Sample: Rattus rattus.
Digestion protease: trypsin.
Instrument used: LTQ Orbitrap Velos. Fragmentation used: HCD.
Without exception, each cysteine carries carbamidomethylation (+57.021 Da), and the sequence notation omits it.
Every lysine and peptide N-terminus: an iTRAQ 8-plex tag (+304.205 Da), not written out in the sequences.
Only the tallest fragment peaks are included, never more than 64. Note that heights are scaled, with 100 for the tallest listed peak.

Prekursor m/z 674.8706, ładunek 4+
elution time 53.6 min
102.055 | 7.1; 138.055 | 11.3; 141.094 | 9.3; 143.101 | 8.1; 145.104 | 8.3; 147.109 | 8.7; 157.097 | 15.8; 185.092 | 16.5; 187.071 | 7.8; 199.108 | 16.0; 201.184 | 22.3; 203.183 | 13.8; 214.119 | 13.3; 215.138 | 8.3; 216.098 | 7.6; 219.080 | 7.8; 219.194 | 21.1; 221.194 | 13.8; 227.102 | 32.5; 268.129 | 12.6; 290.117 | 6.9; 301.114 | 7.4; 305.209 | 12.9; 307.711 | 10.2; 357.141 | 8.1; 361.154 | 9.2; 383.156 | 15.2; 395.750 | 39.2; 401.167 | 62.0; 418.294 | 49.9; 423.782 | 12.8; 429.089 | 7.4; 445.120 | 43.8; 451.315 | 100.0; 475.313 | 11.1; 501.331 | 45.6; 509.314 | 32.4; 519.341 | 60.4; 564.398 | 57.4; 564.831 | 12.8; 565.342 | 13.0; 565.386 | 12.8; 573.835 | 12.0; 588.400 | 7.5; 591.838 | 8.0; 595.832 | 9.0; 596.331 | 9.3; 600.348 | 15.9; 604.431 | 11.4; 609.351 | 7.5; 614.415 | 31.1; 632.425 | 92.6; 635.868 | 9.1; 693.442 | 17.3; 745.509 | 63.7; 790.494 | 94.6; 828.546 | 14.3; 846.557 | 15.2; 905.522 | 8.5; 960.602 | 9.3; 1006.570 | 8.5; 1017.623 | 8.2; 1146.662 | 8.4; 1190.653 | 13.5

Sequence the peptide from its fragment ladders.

The 4+ precursor ion, m/z 674.8706, has neutral mass 2695.453 Da.

y ladder from the C-terminus, baseline water + proton = 19.018:
y1 451.315: +432.297 = K(+304.21)
y2 564.398: +113.083 = L/I
y3 693.442: +129.044 = E
y4 790.494: +97.052 = P
y5 905.522: +115.028 = D
y6 1006.570: +101.048 = T
y8 1190.653: +184.083 = a gap that may be P + S (this step gives no order)
Subtracting the last y ion from MH+: 1505.81 = a gap of unknown composition

b ions read from the N-terminal end; the starting point is a proton (1.007):
b1 418.294: +417.287 = L/I with the terminal +304.21
b2 519.341: +101.047 = T
b3 632.425: +113.084 = L/I
b4 745.509: +113.084 = L/I
b5 846.557: +101.048 = T
b6 960.602: +114.045 = N
b7 1017.623: +57.021 = G
b8 1146.662: +129.039 = E

b 1146.662 plus y 1190.653 differs from the neutral mass plus two protons by 360.15 = a gap of unknown composition

Partial sequence: LTLLTNGE(360.15 Da)(184.083 Da)TDPELK. L stands for leucine or isoleucine, which have the same mass.

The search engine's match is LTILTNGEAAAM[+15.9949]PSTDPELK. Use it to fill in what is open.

Gap 360.15 -> AAAM[+15.9949] (360.147)
Gap 184.083 -> PS (184.085)
Total: 2695.456 Da calculated, 2695.453 Da from the precursor.

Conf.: 99%
Fragment assignments:
102.055  imm E
157.097  int PS-CO
185.092  int PS
187.071  int GE
199.108  int PE-CO
214.119  int AAA
215.138  int TI
216.098  int TN
219.080  int AM[+15.9949]
227.102  int PE
290.117  int AAM[+15.9949]
301.114  int NGE
305.209  cleaved tag
361.154  int AAAM[+15.9949]
395.750  y4++
401.167  int PSTD
418.294  b1
451.315  y1
501.331  b2-H2O
519.341  b2
564.398  y2
595.832  y8++
596.331  y8++ M+1
604.431  a3
614.415  b3-H2O
632.425  b3
693.442  y3
745.509  b4
790.494  y4
828.546  b5-H2O
846.557  b5
905.522  y5
960.602  b6
1006.570  y6
1017.623  b7
1146.662  b8
1190.653  y8